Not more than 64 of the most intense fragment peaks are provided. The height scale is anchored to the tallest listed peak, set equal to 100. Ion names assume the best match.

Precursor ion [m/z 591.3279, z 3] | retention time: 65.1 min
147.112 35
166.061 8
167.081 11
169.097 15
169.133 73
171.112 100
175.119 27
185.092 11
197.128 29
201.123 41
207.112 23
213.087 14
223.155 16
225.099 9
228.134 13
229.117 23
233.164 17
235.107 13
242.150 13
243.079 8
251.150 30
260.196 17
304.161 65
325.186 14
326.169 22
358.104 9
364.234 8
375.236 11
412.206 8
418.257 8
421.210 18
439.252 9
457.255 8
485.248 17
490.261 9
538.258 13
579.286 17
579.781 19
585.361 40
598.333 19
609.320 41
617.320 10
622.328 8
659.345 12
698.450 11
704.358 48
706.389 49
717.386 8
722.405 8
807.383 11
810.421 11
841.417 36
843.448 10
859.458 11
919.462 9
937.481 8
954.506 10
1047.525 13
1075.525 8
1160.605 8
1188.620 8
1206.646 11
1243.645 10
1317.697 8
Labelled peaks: {"y1+": 147.112, "b2+": 171.112, "b3+": 242.150, "y2+": 260.196, "PVQ internal": 325.186, "LHI internal": 364.234, "AYLH internal": 485.248, "y5+": 609.320, "y11-NH3++": 659.345, "y12++": 717.386, "y6+": 722.405, "y7+": 859.458, "y10-H2O+": 1188.620, "y10+": 1206.646, "y11-NH3+": 1317.697}
Sequence: GLAPVQAYLHIPDIIK with an aluminium ion in place of three protons (+23.958 Da); the site is not settled
How sure: 0.90
Runners-up: none in contention
From protein: Pyruvate carboxylase, mitochondrial (PC, P11498); Position in protein: 89-104; Species: Homo sapiens; Measured neutral mass: 1770.962 Da

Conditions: The origin of the sample is Homo sapiens. Conditions of this sample: strain: A549; material: cells; extract: streptavidin pull-down of biotinylated proteins. Digest: trypsin. The instrument was Q Exactive HF, and the fragmentation method was HCD.